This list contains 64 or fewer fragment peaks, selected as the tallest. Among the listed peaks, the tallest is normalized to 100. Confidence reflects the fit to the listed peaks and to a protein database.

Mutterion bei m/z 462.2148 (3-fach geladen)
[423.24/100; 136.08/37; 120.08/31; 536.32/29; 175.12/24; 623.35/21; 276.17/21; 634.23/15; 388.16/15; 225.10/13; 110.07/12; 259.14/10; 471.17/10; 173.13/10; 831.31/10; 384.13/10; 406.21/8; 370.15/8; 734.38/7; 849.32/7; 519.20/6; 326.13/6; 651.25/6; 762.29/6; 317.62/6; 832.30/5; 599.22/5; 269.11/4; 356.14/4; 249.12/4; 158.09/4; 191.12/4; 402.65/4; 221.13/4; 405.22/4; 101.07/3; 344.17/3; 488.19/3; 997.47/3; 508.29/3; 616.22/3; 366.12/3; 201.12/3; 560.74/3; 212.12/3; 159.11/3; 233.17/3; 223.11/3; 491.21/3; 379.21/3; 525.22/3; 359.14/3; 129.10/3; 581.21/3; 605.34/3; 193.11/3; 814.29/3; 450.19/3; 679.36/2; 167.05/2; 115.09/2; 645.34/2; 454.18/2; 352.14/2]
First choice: YSHMDQSLFTR
ID confidence: near certain, 99%
Modified residues: none; Chemical formula: C60H89N17O19S; Monoisotopic mass: 1383.6241 Da; Intensity explained: 85%; Backbone bonds with an ion: 8 of 10
Fragment annotation: 175.12 = y1+ +R, 276.17 = y2+ +T, 423.24 = y3+ +F, 212.12 = y3++, 536.32 = y4+ +L, 623.35 = y5+ +S, 997.47 = y8+ +MDQ, 388.16 = b3+ +YSH, 519.20 = b4+ +M, 634.23 = b5+ +D, 317.62 = b5++, 762.29 = b6+ +Q, 849.32 = b7+ +S, 158.09 = y1-NH3+, 259.14 = y2-NH3+, 405.22 = y3-H2O+, 406.21 = y3-NH3+, 605.34 = y5-H2O+, 734.38 = y6-NH3+, 370.15 = b3-H2O+, 616.22 = b5-H2O+, 831.31 = b7-H2O+, 832.30 = b7-NH3+, 223.11 = a2+, 491.21 = a4+, 173.13 = int SL-CO, 201.12 = int SL, 221.13 = int FT-CO, 225.10 = int SH, 249.12 = int FT, 269.11 = int HM, 356.14 = int SHM, 384.13 = int HMD, 471.17 = int SHMD, 101.07 = immonium Q, 110.07 = immonium H, 120.08 = immonium F, 136.08 = immonium Y

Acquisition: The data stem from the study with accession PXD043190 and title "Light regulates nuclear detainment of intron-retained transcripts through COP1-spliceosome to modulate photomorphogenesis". Taxonomy: Arabidopsis thaliana. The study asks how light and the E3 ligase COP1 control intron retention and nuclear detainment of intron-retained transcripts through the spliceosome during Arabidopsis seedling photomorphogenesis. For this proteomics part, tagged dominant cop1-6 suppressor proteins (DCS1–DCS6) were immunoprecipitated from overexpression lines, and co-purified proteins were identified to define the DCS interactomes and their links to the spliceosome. Conditions of this sample: genotype: DCS3 overexpression (HA tag); treatment: immunoprecipitation bait DCS3 (HA tag). The digesting enzyme was trypsin. Instrument: Orbitrap Fusion (fragmentation by HCD).